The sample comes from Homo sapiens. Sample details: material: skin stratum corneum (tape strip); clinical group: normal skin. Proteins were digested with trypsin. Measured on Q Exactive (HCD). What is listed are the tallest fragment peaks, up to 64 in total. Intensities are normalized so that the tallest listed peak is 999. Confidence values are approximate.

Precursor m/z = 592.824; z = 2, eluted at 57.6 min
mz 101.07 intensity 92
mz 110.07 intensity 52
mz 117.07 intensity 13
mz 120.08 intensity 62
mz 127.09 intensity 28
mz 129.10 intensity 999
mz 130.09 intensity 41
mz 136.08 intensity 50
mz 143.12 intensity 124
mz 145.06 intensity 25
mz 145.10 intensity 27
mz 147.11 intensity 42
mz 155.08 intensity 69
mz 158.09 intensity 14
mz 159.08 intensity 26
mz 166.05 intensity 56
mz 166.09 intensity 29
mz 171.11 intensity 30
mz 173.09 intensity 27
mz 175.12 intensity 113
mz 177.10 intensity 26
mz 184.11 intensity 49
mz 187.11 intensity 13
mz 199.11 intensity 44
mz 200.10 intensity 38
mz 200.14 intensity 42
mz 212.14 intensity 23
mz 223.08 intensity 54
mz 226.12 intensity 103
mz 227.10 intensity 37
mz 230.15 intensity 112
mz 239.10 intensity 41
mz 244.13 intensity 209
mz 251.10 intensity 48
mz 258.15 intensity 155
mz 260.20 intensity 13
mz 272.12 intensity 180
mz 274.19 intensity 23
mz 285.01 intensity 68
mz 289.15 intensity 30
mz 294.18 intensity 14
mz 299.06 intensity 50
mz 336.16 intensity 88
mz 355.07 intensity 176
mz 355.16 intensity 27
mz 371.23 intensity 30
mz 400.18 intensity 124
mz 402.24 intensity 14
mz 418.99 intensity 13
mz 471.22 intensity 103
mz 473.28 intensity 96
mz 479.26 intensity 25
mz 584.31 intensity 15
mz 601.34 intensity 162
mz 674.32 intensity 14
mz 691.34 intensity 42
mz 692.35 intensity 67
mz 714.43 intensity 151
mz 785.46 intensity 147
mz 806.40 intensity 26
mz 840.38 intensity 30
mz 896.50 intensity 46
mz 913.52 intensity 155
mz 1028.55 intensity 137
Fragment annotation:
175.12,y1+ +R
274.19,y2+ +V
402.24,y3+ +Q
473.28,y4+ +A
601.34,y5+ +Q
714.43,y6+ +I
785.46,y7+ +A
913.52,y8+ +Q
1028.55,y9+ +D
272.12,b2+ +(cam)-VD
400.18,b3+ +Q
471.22,b4+ +A
158.09,y1-NH3+
896.50,y8-NH3+
129.10,a1+
244.13,a2+
200.10,int(QA)
101.07,imm. Q
Suggested sequence: (cam)-VDQAIQAQVR (good)
Mods: carbamidomethylation on the N-terminus | Formula: C49H85N17O17 | Protein match: Syntenin-2 (SDCBP2, Q9H190) | Measured neutral mass: 1183.633 Da | Stretches of unproven order: none